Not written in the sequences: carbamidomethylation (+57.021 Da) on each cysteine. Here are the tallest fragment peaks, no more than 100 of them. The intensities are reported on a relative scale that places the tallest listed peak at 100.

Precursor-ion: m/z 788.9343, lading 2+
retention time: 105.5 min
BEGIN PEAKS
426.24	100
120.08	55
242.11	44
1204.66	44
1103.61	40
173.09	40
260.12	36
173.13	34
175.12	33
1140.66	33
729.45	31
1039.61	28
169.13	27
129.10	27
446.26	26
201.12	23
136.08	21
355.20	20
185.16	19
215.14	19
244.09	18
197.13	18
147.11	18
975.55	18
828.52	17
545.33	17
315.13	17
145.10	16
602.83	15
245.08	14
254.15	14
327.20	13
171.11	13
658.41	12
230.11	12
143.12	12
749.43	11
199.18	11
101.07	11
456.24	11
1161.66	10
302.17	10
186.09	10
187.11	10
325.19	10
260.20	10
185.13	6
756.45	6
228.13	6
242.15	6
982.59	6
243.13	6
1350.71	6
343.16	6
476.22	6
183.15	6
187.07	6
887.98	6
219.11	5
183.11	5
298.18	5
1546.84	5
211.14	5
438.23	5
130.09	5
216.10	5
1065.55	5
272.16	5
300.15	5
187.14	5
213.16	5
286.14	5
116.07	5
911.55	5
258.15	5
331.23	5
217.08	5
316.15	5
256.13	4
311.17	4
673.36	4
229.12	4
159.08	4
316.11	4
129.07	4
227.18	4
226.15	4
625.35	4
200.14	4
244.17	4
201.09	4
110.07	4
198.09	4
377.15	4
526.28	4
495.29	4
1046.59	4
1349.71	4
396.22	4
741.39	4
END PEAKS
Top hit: TASITGAM(ox)VALVDALK
ID confidence: 99%
Elemental formula: C68H121N17O23S
Theoretical neutral mass: 1575.8542 Da
Error: -0.1 ppm
Share of listed intensity explained: 44%
Backbone bonds with an ion: 14 of 15
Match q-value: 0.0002
Observed mass: 1575.854 Da
Order not shown by the fragments: T1-A2
Annotated peaks:
129.10: y1-18
130.09: y1-17
145.10: a2
147.11: y1
173.09: b2
230.11: int TGA
242.11: b3-18
254.15: int ASI-18
260.12: b3
260.20: y2
272.16: int ASI
286.14: int VDA
300.15: int DAL
302.17: int SIT
331.23: y3
355.20: b4-18
377.15: int TGAM(ox)
446.26: y4
456.24: b5-18
545.33: y5
602.83: y12^2
658.41: y6
729.45: y7
828.52: y8
911.55: y9-64
975.55: y9
982.59: y10-64
1039.61: y11-64
1046.59: y10
1103.61: y11
1140.66: y12-64
1204.66: y12

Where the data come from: Digestion protease: trypsin. Spectra from Q Exactive HF.